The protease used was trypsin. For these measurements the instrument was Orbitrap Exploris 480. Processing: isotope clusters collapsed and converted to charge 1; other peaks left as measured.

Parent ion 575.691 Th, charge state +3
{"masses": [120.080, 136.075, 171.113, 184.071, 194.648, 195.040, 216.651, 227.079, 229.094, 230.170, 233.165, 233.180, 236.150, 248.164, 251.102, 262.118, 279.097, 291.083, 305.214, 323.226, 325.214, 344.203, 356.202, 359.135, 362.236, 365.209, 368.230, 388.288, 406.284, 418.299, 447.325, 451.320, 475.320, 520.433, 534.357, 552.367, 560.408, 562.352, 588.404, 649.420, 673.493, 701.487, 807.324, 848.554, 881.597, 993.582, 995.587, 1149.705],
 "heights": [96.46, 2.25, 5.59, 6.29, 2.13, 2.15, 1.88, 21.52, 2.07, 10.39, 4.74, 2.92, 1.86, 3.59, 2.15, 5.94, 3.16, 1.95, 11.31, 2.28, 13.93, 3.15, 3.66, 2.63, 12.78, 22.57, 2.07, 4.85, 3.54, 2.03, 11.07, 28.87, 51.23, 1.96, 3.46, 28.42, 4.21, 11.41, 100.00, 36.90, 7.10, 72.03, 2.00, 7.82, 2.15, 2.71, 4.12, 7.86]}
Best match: (tmtpro)-GLLLFNNPTK(tmtpro)
Confidence: near certain, 99%
Other possibilities: nothing close
PTMs: a TMTpro tag on the N-terminus and a TMTpro tag on K10
Bonds covered: 8 of 9
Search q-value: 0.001
Observed mass: 1724.051 Da
Annotation:
* 451.32 = y1
* 552.37 = y2
* 649.42 = y3
* 325.21 = y3^2+
* 362.24 = b1
* 475.32 = b2
* 588.40 = b3
* 701.49 = b4
* 848.55 = b5
* 534.36 = y2-H2O
* 447.33 = a2
* 560.41 = a3
* 673.49 = a4
* 229.09 = internal-NN
* 262.12 = internal-FN
* 120.08 = immonium F
* 305.21 = cleaved tag